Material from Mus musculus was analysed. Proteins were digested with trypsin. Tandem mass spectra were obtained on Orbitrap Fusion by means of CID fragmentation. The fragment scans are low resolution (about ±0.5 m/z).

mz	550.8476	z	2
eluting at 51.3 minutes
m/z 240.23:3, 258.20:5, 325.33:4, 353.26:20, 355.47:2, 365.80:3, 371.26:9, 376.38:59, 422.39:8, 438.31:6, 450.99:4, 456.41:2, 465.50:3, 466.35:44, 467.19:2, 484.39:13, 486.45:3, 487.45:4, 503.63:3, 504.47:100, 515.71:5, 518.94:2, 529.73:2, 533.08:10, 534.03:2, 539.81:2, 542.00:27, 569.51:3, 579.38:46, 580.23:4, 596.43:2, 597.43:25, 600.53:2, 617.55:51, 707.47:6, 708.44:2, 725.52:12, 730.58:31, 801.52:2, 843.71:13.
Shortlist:
  EQILLQK(tmt), probability 99%
Elemental formula: C47[13C]4H90N11[15N]O14 | Monoisotopic mass: 1099.6804 Da | Explained intensity: 90% | Protein match: Alpha-actinin-2 (Actn2, Q9JI91) | Position in protein: 421-427 | Order taken from the database: E1-Q2
Ion assignments: 240.23 is b2-H2O+, 258.20 is b2+, 353.26 is b3-H2O+, 365.80 is y4++, 371.26 is b3+, 376.38 is y1+, 422.39 is y5++, 466.35 is b4-H2O+, 467.19 is b4-H2O+ iso1, 484.39 is b4+, 487.45 is y2-NH3+, 504.47 is y2+, 542.00 is parent-H2O++, 569.51 is a5+, 579.38 is b5-H2O+, 580.23 is b5-H2O+ iso1, 597.43 is b5+, 600.53 is y3-NH3+, 617.55 is y3+, 707.47 is b6-H2O+, 725.52 is b6+, 730.58 is y4+, 843.71 is y5+